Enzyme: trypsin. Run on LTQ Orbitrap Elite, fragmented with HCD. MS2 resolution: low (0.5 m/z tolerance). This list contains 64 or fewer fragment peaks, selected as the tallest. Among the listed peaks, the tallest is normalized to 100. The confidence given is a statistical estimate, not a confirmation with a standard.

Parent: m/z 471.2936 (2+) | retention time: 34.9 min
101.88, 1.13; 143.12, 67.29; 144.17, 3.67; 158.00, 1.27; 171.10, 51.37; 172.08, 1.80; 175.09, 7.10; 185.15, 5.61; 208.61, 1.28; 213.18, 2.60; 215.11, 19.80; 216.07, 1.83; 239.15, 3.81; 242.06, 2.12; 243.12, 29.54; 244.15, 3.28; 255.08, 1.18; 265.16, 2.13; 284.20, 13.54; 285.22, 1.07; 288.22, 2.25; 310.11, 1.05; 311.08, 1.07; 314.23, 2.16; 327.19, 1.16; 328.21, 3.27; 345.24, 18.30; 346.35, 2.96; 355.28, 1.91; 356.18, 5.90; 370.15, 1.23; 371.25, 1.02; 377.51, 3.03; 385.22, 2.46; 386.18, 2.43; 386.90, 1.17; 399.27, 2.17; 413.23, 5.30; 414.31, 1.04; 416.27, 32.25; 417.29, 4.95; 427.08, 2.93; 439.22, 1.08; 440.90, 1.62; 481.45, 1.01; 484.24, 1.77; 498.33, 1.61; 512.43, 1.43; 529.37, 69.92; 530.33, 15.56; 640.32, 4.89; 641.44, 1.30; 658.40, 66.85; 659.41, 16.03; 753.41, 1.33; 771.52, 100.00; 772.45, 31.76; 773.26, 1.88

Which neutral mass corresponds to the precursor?
Using (m/z − 1.00728) × 2, the mass is 940.573 Da.

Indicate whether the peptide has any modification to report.
Modifications to report: none.

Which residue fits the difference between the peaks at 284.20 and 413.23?
Delta = 129.03; match: glutamate (E) (residue mass 129.04).

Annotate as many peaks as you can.
y1 +R at 175.09, y2 +I at 288.22, y3 +G at 345.24, y4 +A at 416.27, y5 +L at 529.37, y5++ at 265.16, y6 +E at 658.40, y7 +L at 771.52, b2 +AV at 171.10, b3 +L at 284.20, b4 +E at 413.23, y3-NH3 at 328.21, y4-NH3 at 399.27, y6-H2O at 640.32, a2 at 143.12, a4 at 385.22, b4 13C at 414.31, y4 13C at 417.29, y5 13C at 530.33, y6 13C at 659.41, y7 13C at 772.45

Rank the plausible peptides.
1. AVLELAGIR (confidence 0.99)